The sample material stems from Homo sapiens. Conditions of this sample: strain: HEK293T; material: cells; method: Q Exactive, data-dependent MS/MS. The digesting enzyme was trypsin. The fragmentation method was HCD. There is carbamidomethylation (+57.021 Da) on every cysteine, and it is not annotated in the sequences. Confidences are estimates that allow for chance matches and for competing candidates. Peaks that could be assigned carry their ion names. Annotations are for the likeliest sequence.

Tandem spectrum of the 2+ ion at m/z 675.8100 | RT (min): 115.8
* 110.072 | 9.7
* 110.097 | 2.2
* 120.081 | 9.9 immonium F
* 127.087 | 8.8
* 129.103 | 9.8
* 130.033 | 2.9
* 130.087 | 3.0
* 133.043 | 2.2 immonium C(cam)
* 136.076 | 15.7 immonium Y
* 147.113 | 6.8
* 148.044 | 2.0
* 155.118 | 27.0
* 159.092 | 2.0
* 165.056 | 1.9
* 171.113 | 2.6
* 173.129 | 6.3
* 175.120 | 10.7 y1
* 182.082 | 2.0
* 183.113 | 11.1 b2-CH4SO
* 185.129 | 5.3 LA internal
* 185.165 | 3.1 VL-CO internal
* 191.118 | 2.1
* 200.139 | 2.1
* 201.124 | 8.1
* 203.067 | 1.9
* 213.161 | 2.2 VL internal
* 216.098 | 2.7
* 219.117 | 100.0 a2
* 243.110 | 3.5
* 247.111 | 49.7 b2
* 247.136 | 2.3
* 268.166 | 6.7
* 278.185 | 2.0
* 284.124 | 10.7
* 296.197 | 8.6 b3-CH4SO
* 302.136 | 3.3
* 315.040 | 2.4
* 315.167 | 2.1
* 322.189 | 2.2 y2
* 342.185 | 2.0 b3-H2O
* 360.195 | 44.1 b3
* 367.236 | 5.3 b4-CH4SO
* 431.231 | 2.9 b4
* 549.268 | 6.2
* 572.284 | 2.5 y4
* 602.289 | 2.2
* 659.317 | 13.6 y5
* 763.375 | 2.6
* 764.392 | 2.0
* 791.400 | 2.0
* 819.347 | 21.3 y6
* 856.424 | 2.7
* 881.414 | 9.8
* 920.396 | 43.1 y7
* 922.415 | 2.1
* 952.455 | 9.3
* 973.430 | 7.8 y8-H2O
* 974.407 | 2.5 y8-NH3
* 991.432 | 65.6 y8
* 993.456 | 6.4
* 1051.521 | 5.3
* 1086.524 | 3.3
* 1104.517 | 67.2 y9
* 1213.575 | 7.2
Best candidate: M[+15.9949]VLATCSSYFR (0.90)
Modifications: oxidation on M1
Elemental formula: C58H91N15O18S2
Calculated mass: 1349.6108 Da
Bond coverage: 8 of 10
Protein: Kelch repeat and BTB domain-containing protein 2 (KBTBD2, Q8IY47)
Residues: 47-57
Measured neutral mass: 1349.605 Da
Stretches of unproven order: M1-V2, S8-Y9